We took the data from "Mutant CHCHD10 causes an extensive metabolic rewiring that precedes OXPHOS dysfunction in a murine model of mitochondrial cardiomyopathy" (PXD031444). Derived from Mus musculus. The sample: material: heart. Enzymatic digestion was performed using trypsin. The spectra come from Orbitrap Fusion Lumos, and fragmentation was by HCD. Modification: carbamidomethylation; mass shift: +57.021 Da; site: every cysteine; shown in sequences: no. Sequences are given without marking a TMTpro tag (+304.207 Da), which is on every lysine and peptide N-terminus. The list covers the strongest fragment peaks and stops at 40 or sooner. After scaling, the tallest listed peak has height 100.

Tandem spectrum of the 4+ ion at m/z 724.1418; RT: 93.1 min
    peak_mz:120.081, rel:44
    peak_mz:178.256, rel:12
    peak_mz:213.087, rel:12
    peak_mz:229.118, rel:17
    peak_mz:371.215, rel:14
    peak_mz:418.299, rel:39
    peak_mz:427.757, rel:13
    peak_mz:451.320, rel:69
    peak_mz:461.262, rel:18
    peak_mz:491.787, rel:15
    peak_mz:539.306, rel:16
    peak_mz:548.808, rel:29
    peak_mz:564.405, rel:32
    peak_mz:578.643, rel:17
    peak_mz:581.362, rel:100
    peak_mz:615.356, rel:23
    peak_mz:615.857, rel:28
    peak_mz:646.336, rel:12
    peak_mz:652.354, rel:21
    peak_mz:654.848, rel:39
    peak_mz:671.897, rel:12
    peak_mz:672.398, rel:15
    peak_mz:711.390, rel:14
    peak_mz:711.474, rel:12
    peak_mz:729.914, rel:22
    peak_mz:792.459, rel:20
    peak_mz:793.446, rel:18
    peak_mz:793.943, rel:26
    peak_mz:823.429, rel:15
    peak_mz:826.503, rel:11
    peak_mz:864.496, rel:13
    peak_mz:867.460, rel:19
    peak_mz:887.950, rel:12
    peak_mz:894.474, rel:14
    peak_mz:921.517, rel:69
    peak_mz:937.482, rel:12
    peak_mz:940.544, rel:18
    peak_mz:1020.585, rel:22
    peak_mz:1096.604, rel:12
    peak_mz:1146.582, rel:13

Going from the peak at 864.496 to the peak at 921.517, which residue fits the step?
The gap comes to 57.021. The residue that fits is glycine (G), residue mass 57.021.

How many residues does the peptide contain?
It contains 19 residues.

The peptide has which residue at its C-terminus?
K = lysine.

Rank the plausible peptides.
LYPWGVVEVENPEHNDFLK [0.99]

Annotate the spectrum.
120.081 [imm F] | 229.118 [int. VE] | 418.299 [b1] | 451.320 [y1] | 539.306 [y6++] | 564.405 [y2] | 581.362 [b2] | 652.354 [y8++] | 711.474 [y3] | 823.429 [y11++] | 826.503 [y4] | 864.496 [b4] | 887.950 [y12++] | 921.517 [b5] | 937.482 [y13++] | 940.544 [y5] | 1020.585 [b6]

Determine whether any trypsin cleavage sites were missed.
No.

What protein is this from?
Septin-2 (Septin2, P42208), residues 257 to 275.

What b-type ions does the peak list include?
b1, b2, b4, b5 and b6.

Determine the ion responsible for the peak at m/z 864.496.
The peak at m/z 864.496 comes from b4, that is, the first 4 residues (LYPW), charge 1+.